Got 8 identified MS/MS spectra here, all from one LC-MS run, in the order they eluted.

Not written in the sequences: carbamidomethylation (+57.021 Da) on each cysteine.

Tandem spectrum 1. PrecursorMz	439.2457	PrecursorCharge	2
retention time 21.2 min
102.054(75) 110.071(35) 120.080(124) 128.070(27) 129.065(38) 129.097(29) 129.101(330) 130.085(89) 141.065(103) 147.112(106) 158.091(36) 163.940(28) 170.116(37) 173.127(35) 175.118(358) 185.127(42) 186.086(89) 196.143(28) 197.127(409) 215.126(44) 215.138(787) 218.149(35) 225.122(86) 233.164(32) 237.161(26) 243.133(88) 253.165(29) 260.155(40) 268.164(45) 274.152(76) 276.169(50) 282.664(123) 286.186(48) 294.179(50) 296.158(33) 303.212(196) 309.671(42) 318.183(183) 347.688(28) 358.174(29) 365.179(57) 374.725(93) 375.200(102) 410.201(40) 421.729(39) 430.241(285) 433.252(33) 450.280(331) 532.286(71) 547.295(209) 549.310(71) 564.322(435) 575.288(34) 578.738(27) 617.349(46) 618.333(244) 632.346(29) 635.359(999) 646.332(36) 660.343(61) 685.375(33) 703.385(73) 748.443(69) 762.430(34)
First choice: ELANFKR (99%)
Marked peaks:
a1: 102.05
imm F: 120.08
y1-NH3: 158.09
y1: 175.12
internal LA: 185.13
internal AN: 186.09
a2: 215.14
b2-H2O: 225.12
b2: 243.13
y4-NH3++: 274.15
internal FK: 276.17
y4++: 282.66
y2-NH3: 286.19
b3-H2O: 296.16
y2: 303.21
y5-NH3++: 309.67
y5++: 318.18
y6++: 374.73
b4-H2O: 410.20
p-H2O++: 430.24
y3-NH3: 433.25
y3: 450.28
y4-NH3: 547.30
y4: 564.32
y5-NH3: 618.33
y5: 635.36
y6: 748.44

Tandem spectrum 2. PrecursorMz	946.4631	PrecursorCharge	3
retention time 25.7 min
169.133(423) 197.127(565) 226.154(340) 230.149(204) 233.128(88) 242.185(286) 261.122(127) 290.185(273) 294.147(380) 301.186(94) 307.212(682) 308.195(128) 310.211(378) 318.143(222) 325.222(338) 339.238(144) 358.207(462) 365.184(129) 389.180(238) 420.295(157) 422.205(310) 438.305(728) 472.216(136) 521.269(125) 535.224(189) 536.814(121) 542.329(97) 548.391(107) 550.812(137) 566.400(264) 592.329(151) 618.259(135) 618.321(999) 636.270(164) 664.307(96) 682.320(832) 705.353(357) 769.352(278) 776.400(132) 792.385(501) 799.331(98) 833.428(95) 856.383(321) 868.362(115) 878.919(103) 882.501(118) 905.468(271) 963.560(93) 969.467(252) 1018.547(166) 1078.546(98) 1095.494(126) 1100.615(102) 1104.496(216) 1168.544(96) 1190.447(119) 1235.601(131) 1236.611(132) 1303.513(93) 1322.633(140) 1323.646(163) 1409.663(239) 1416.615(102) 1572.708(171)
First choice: KPVLKPGENHTYSSGCLLSSPYGAM(+15.99)K (99%)
Marked peaks:
b2: 226.15
y2-CH4SO: 230.15
y2: 294.15
y3-CH4SO: 301.19
b3-H2O: 307.21
b3-NH3: 308.20
internal PVL: 310.21
internal PYG: 318.14
b3: 325.22
internal LKP: 339.24
y4-CH4SO: 358.21
y3: 365.18
internal PYGA: 389.18
b4-H2O: 420.30
y4: 422.21
b4: 438.31
y5-CH4SO: 521.27
internal PGENH: 535.22
b5-H2O: 548.39
b10++: 550.81
b5: 566.40
b11-H2O++: 592.33
y6-CH4SO: 618.32
internal PGENHT: 636.27
y6: 682.32
y7-CH4SO: 705.35
y7: 769.35
y8-CH4SO: 792.39
y8: 856.38
y9-CH4SO: 905.47
b9: 963.56
y9: 969.47
y10-CH4SO: 1018.55
b20++: 1078.55
b10: 1100.62
y12-CH4SO: 1235.60
y12-CH4SO isotope: 1236.61
y13-CH4SO: 1322.63
y13-CH4SO isotope: 1323.65
y14-CH4SO: 1409.66

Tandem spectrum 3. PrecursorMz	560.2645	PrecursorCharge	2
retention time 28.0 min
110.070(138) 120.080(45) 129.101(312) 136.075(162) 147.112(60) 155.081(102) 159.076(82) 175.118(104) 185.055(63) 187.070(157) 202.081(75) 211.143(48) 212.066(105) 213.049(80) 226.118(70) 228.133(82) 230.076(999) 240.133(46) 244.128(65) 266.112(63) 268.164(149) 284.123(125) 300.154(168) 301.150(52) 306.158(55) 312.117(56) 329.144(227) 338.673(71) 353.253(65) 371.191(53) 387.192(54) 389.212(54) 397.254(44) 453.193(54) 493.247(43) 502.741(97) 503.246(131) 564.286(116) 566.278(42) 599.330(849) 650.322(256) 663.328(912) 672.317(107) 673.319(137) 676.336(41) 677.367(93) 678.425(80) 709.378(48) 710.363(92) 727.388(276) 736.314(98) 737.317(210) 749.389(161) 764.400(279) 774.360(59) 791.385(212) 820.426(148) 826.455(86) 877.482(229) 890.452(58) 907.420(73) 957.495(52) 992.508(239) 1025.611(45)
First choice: DNVQPLM(+15.99)MR (90%); else DNVQPLMM(+15.99)R (10%)
Marked peaks (first sequence):
y1: 175.12
a2: 202.08
b2-H2O: 212.07
b2-NH3: 213.05
b2: 230.08
a3: 301.15
y2: 306.16
b3-NH3: 312.12
b3: 329.14
y3: 453.19
y4: 566.28
y5-CH4SO: 599.33
y5: 663.33
y6-CH4SO: 727.39
y6-NH3: 774.36
y6: 791.39
y7-CH4SO: 826.46
y7: 890.45

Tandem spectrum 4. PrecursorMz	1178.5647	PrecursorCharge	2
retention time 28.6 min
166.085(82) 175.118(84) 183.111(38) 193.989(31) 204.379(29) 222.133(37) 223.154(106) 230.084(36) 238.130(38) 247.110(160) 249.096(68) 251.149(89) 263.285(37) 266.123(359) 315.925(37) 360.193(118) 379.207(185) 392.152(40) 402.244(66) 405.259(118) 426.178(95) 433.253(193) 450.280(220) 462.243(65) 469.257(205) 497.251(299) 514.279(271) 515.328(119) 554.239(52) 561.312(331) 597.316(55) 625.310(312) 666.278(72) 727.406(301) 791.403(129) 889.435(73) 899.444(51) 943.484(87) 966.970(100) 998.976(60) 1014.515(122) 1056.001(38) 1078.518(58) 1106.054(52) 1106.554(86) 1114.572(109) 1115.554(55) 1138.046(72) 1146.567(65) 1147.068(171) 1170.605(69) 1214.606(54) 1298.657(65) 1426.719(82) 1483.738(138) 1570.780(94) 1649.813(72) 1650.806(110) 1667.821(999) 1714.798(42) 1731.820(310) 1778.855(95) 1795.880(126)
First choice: VM(+15.99)IHQPSGGAQGVATDM(+15.99)EINLR (90%)
Marked peaks:
y1: 175.12
b2-CH4SO: 183.11
b2: 247.11
b3: 360.19
internal IHQ: 379.21
y3: 402.24
b4-CH4SO: 433.25
a4: 469.26
b4: 497.25
y4: 515.33
b5-CH4SO: 561.31
a5: 597.32
b5: 625.31
y6-CH4SO: 727.41
y6: 791.40
y8-CH4SO: 943.48
y19-CH4SO++: 966.97
y19++: 998.98
y9-CH4SO: 1014.52
y9: 1078.52
b12-CH4SO: 1115.55
p-CH4SO++: 1146.57
p-CH4SO++ isotope: 1147.07
y11-CH4SO: 1170.61
y12-CH4SO: 1298.66
y14-CH4SO: 1426.72
y15-CH4SO: 1483.74
y16-CH4SO: 1570.78
y17-CH4SO: 1667.82
y17-NH3: 1714.80
y17: 1731.82
y18-CH4SO: 1795.88

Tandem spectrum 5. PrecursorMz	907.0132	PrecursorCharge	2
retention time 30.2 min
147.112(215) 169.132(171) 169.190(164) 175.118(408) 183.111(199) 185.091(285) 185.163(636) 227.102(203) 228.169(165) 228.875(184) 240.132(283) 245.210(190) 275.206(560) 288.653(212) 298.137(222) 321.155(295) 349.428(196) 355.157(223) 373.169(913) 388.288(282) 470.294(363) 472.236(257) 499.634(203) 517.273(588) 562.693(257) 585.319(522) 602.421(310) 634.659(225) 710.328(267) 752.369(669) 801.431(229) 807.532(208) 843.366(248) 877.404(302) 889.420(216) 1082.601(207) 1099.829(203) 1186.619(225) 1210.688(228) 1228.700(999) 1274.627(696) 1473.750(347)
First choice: IVKEDPEATVETIIKK (90%)
Marked peaks:
y1: 147.11
a2: 185.16
y2: 275.21
internal PEA: 298.14
internal KED-H2O: 355.16
internal KED: 373.17
y3: 388.29
b4: 470.29
internal VKED: 472.24
b5: 585.32
y5: 602.42
y11-H2O: 1210.69
y11: 1228.70

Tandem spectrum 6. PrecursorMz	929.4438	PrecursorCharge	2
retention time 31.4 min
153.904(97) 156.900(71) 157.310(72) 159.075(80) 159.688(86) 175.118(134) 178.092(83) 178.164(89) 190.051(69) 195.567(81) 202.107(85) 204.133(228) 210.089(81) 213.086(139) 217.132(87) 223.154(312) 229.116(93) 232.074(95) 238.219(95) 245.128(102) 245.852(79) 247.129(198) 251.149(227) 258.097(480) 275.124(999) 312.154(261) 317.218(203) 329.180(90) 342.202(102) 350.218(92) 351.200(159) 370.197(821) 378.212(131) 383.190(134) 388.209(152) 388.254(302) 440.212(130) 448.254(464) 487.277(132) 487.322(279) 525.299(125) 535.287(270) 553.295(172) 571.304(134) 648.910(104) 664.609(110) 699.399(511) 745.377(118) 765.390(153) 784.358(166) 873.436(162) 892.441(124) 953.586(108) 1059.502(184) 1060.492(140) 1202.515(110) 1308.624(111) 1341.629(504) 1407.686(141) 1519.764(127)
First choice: HHIVGIDQEFM(+15.99)SPFGK (90%)
Marked peaks:
y2: 204.13
a2: 247.13
b2: 275.12
internal HIV: 350.22
y3: 351.20
b3-H2O: 370.20
b3: 388.21
y4: 448.25
b4: 487.28
y5: 535.29
y7-CH4SO: 765.39
y14-CH4SO: 1519.76

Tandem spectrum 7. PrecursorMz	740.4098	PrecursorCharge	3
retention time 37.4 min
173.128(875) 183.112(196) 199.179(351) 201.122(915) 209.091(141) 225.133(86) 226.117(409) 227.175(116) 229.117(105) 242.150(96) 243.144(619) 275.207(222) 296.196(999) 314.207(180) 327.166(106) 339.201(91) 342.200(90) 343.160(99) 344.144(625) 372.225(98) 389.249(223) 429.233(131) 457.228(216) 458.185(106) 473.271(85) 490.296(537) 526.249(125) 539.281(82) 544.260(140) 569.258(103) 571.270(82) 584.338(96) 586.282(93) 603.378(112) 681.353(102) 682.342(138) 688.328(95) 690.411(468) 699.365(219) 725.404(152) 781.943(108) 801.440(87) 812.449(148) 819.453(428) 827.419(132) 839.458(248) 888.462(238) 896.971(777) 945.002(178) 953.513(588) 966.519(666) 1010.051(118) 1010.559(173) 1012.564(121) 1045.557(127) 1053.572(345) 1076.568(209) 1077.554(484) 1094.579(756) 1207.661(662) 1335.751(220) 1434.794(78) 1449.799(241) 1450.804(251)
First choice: ISIIDDINKIQFESITNKK (99%)
Marked peaks:
a2: 173.13
b2-H2O: 183.11
internal II-CO: 199.18
b2: 201.12
internal II: 227.18
internal ID: 229.12
internal IQ: 242.15
internal NK: 243.14
y2: 275.21
b3-H2O: 296.20
b3: 314.21
internal IID: 342.20
internal DIN: 343.16
internal IDD: 344.14
y3-NH3: 372.23
y3: 389.25
internal SIID: 429.23
internal IIDD: 457.23
internal DDIN: 458.19
y4-NH3: 473.27
y4: 490.30
y9-NH3++: 539.28
y5: 603.38
y6: 690.41
y12++: 725.40
y13++: 781.94
y7-H2O: 801.44
y7: 819.45
y14++: 839.46
y15-NH3++: 888.46
y15++: 896.97
y16-NH3++: 945.00
y16++: 953.51
y8: 966.52
y17++: 1010.05
y17++ isotope: 1010.56
b9: 1012.56
y18++: 1053.57
y9-H2O: 1076.57
y9-NH3: 1077.55
y9: 1094.58
y10: 1207.66
y11: 1335.75
y12: 1449.80
y12 isotope: 1450.80

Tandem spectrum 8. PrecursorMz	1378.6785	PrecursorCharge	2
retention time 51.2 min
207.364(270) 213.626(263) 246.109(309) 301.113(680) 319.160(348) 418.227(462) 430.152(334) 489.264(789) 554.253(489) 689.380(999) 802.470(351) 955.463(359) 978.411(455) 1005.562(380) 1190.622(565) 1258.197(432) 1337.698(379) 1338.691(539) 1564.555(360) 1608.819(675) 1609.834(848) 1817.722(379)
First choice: DANVTAENYAVGTIFADTTLSLAVGDK (90%)
Marked peaks:
b3: 301.11
y3: 319.16
y4: 418.23
y5: 489.26
b6-H2O: 554.25
y7: 689.38
y8: 802.47
b9: 978.41
y12: 1190.62
y13: 1337.70
y13 isotope: 1338.69

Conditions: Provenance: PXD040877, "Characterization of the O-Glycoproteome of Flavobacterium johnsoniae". Organism: Flavobacterium johnsoniae UW101. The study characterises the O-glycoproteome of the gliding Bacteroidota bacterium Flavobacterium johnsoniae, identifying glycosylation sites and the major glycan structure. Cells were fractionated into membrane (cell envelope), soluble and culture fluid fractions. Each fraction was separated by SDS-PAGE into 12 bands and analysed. Experimental condition: strain: UW101; material: soluble fraction; extract: SDS-PAGE gel bands, trypsin digest. Enzymatic digestion was performed using trypsin. Mass spectrometer: Orbitrap Fusion Lumos.